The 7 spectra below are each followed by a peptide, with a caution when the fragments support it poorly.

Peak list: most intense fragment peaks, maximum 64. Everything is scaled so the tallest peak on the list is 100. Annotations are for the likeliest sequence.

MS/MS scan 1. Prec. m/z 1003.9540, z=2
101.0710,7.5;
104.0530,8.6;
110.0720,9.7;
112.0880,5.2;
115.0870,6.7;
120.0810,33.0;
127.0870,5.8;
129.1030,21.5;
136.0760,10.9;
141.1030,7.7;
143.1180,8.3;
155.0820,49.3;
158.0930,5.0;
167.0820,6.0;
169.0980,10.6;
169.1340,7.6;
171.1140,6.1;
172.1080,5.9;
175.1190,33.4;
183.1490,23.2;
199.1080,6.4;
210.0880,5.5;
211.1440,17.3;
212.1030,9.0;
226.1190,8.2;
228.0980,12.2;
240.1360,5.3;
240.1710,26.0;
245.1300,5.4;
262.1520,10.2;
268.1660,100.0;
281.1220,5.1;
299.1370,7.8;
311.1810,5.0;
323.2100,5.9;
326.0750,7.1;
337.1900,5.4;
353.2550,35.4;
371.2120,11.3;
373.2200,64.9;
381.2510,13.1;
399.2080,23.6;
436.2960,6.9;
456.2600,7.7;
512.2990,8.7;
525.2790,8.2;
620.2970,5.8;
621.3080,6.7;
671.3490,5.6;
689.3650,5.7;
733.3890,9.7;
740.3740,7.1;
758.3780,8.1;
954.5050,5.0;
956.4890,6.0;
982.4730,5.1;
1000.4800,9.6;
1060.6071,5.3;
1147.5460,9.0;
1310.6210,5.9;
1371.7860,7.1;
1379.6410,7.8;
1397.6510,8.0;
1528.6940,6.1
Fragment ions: 268.1660 (b_3) | 373.2200 (y_3) | 155.0820 (int PG) | 353.2550 (a_4) | 175.1190 (y_1) | 120.0810 (Imm-F) | 240.1710 (a_3) | 399.2080 (int PGIM) | 183.1490 (a_2) | 211.1440 (b_2) | 381.2510 (b_4) | 136.0760 (Imm-Y) | 1000.4800 (y_10-H3PO4) | 1147.5460 (y_11-H3PO4) | 104.0530 (Imm-M) | 143.1180 (int GI-CO) | 758.3780 (y_8-H3PO4) | 1397.6510 (y_13-H3PO4) | 456.2600 (y_4-H3PO4) | 101.0710 (Imm-Q) | 199.1080 (int PT) | 1528.6940 (y_14-H3PO4) | 171.1140 (int GI) | 1310.6210 (y_12-H3PO4) | 127.0870 (int PG-CO) | 671.3490 (y_7-H3PO4) | 245.1300 (int IM) | 112.0880 (Imm-R-NH3) | 158.0930 (y_1-NH3)
Proposed peptide: LPGIMSYFNQSGAST(ph)PTR (0.80); or LPGIMSYFNQS(ph)GASTPTR (0.10)
The doubt is over which residue is modified.

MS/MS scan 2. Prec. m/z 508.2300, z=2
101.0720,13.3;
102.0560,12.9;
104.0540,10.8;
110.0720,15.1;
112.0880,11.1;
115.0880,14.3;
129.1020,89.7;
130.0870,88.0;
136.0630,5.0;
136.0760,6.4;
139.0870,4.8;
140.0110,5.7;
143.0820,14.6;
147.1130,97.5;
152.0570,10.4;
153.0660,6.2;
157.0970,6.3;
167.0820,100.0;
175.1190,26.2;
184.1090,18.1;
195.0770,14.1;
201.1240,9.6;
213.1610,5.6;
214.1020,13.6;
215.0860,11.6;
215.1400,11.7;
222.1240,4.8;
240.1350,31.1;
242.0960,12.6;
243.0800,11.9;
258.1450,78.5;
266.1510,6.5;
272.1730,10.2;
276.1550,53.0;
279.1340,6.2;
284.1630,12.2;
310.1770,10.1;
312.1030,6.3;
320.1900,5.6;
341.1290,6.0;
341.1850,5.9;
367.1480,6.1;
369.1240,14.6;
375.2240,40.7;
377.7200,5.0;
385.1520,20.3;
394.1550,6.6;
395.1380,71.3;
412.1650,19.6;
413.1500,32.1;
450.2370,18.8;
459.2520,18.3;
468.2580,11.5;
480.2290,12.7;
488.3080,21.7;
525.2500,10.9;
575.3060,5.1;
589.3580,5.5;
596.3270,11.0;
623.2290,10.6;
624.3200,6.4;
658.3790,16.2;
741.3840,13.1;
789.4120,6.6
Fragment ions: 147.1130 (y_1) | 129.1020 (y_1-H2O) | 130.0870 (y_1-NH3) | 258.1450 (y_2-H2O) | 276.1550 (y_2) | 375.2240 (y_3) | 488.3080 (y_4) | 658.3790 (y_6-H3PO4) | 101.0720 (a_1) | 102.0560 (Imm-E) | 242.0960 (b_2-H2O) | 243.0800 (b_2-NH3) | 104.0540 (Imm-M) | 623.2290 (b_5-H2O) | 789.4120 (y_7-H3PO4) | 589.3580 (y_5)
Proposed peptide: QMS(ph)TLVEK (0.95)
Mass error: -0.2 ppm
Bond coverage: 5 of 7
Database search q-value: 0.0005

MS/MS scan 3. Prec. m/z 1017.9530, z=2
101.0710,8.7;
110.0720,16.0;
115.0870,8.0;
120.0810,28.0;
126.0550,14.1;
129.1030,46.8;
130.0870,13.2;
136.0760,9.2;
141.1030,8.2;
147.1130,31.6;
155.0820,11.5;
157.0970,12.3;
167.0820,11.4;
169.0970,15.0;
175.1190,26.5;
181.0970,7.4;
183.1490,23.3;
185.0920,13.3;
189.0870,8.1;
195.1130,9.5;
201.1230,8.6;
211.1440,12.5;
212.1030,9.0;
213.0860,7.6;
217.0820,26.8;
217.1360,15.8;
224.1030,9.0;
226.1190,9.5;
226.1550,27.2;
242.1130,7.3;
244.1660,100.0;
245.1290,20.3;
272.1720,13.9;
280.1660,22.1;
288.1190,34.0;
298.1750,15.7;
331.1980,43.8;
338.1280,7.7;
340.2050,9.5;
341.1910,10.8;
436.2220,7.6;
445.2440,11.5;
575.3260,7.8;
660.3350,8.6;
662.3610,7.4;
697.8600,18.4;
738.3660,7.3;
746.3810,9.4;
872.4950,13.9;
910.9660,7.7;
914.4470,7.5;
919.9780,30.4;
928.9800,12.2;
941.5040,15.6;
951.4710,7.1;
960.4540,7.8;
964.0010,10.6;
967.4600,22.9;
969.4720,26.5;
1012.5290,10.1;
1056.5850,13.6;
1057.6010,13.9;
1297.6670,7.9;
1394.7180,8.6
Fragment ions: 244.1660 (y_2) | 129.1030 (y_1-H2O) | 331.1980 (y_3) | 288.1190 (b_3) | 147.1130 (y_1) | 226.1550 (y_2-H2O) | 217.0820 (b_2) | 280.1660 (int PLS-H2O) | 298.1750 (int PLS) | 872.4950 (y_8) | 130.0870 (y_1-NH3) | 189.0870 (a_2) | 575.3260 (y_5) | 662.3610 (y_6)
Proposed peptide: SEAIAS(ph)SRNS(ph)PLSMLSPK (0.50); or SEAIASS(ph)RNS(ph)PLSMLSPK (0.40); or SEAIAS(ph)S(ph)RNSPLSMLSPK (0.10)
The doubt is over which residue is modified.

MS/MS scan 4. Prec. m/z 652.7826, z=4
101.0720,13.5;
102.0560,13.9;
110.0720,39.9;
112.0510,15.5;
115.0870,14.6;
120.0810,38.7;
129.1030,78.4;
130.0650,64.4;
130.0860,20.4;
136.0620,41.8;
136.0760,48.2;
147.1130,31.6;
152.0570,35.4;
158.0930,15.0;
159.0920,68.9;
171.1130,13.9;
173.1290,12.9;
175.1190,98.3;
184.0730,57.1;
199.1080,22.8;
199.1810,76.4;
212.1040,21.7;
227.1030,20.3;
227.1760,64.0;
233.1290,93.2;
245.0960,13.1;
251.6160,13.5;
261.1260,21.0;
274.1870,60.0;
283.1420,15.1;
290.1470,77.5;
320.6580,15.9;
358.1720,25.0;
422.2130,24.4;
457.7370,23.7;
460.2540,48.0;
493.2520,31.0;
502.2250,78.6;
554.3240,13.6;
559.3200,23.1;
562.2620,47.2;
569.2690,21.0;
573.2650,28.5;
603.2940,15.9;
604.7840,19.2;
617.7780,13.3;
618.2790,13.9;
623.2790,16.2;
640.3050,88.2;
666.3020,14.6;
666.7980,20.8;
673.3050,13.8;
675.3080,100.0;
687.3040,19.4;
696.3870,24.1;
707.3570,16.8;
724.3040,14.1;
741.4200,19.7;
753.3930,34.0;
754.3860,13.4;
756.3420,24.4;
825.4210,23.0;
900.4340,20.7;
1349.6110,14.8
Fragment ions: 175.1190 (y_1) | 233.1290 (b_5-H3PO4(2+)) | 502.2250 (y_4) | 290.1470 (y_2) | 159.0920 (Imm-W) | 136.0760 (Imm-Y) | 110.0720 (Imm-H) | 493.2520 (b_11-H3PO4(2+)) | 573.2650 (y_5) | 422.2130 (b_9-H3PO4(2+)) | 457.7370 (b_10-H3PO4(2+)) | 212.1040 (b_3-H3PO4) | 687.3040 (y_6) | 603.2940 (b_13-H3PO4(2+)) | 283.1420 (int NAP) | 158.0930 (y_1-NH3) | 115.0870 (a_2) | 251.6160 (y_4(2+))
Proposed peptide: AAS(ph)PRPGSHAAYGSSWSGNNAPDDR (0.80); or AASPRPGS(ph)HAAYGSSWSGNNAPDDR (0.05)
The doubt is over which residue is modified.

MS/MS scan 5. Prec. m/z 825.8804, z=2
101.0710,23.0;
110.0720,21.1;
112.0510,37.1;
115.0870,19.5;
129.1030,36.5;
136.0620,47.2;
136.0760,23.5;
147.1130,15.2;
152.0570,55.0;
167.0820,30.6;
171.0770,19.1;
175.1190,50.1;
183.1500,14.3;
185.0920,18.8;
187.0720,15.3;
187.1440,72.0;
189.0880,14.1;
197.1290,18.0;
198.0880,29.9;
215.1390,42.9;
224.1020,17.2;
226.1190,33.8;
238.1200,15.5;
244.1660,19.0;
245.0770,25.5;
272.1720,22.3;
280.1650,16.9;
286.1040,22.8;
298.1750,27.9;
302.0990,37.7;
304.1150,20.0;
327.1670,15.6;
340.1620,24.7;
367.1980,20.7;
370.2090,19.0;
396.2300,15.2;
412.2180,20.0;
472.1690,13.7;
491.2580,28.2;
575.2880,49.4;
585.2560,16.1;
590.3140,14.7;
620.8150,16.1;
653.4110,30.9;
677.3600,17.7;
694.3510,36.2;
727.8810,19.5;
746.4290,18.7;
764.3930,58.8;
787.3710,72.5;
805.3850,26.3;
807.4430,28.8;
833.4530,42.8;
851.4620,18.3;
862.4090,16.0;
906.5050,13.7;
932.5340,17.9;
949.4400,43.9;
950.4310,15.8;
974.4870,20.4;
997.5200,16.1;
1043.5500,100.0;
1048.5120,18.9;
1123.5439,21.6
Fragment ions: 787.3710 (y_7-H2O) | 949.4400 (y_9) | 129.1030 (y_1-H2O) | 805.3850 (y_7) | 286.1040 (b_3-H2O) | 304.1150 (b_3) | 171.0770 (b_2-H2O) | 244.1660 (y_2) | 1048.5120 (y_10) | 851.4620 (y_9-H3PO4) | 585.2560 (b_6-H2O) | 862.4090 (y_8) | 147.1130 (y_1) | 189.0880 (b_2) | 472.1690 (b_5-H2O)
Proposed peptide: TSDEGLVSGPPVTS(ph)PK (0.75); or TSDEGLVSGPPVT(ph)SPK (0.10)
The doubt is over which residue is modified.

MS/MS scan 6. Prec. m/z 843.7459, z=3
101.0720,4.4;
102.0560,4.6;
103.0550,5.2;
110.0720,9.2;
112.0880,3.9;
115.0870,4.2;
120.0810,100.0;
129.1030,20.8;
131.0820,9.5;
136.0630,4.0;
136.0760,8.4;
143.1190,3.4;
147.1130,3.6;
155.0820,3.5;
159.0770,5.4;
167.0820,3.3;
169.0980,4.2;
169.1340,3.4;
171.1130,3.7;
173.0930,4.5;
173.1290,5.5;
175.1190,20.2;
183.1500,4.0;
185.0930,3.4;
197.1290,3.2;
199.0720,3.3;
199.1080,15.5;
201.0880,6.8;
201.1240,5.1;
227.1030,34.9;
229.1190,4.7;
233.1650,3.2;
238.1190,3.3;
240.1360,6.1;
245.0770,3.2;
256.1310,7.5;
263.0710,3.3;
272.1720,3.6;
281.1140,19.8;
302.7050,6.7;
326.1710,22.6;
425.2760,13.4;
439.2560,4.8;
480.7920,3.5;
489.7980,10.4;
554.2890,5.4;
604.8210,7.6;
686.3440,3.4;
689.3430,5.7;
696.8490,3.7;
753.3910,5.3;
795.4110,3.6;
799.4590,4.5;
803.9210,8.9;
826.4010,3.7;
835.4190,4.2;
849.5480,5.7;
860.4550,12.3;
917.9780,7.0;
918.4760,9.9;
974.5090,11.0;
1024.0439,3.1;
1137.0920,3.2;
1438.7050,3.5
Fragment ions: 326.1710 (int PEV) | 175.1190 (y_1) | 425.2760 (y_7(2+)) | 860.4550 (y_15-H3PO4(2+)) | 974.5090 (y_17-H3PO4(2+)) | 489.7980 (y_8(2+)) | 918.4760 (y_16-H3PO4(2+) 13C) | 131.0820 (a_2) | 803.9210 (y_14-H3PO4(2+)) | 604.8210 (y_10(2+)) | 256.1310 (b_3) | 917.9780 (y_16-H3PO4(2+)) | 849.5480 (y_7) | 159.0770 (b_2) | 753.3910 (y_13-H3PO4(2+)) | 439.2560 (int PEVI) | 102.0560 (Imm-E) | 112.0880 (Imm-R-NH3) | 696.8490 (y_12-H3PO4(2+)) | 480.7920 (y_8-H2O(2+)) | 238.1190 (b_3-H2O) | 1137.0920 (y_20-H3PO4(2+)) | 1024.0439 (y_18-H3PO4(2+))
Proposed peptide: SAPEVIDLTLS(ph)DDDEPPRPVKR (0.99)
Mass error: -0.0 ppm
Bond coverage: 6 of 21
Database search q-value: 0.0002

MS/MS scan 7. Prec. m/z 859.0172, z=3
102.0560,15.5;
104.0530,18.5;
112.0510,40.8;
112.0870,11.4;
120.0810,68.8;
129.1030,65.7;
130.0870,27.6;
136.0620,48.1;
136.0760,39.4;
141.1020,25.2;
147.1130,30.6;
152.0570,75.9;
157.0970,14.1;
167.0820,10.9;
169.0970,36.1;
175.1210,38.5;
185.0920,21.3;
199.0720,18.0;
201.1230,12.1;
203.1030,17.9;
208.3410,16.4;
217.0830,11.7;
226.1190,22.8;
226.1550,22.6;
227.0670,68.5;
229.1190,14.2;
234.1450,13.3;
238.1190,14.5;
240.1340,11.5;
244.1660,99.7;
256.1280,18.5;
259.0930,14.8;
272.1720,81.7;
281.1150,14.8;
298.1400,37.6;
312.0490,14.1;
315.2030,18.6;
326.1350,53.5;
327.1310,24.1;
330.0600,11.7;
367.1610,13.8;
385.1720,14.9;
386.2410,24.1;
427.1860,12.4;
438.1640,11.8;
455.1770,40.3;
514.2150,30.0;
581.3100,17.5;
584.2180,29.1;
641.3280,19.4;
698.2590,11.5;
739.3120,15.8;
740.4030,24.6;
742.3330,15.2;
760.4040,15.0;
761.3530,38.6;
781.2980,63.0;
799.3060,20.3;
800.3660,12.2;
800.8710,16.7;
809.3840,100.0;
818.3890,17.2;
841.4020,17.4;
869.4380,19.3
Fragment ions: 244.1660 (y_2) | 227.0670 (b_2-H3PO4) | 129.1030 (y_1-H2O) | 326.1350 (b_3-H3PO4) | 455.1770 (b_4-H3PO4) | 147.1130 (y_1) | 514.2150 (int PASEE) | 584.2180 (b_5-H3PO4) | 130.0870 (y_1-NH3) | 386.2410 (y_4) | 226.1550 (y_2-H2O) | 799.3060 (b_7-H3PO4) | 641.3280 (y_7-H3PO4) | 869.4380 (y_9-H3PO4) | 315.2030 (y_3) | 256.1280 (int PAS) | 102.0560 (Imm-E) | 385.1720 (int PASE) | 238.1190 (int PAS-H2O) | 698.2590 (b_6-H3PO4) | 240.1340 (int AAP)
Proposed peptide: (ac)-S(ph)DVEENTVPASEEVEVS(ph)ADAAPK (0.98)
Mass error: -0.1 ppm
Bond coverage: 4 of 22
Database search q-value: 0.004

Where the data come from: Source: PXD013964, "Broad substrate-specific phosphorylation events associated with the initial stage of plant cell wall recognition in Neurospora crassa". The biological source of the sample is Neurospora crassa. Digestion enzyme: trypsin. The spectra were recorded on Q Exactive.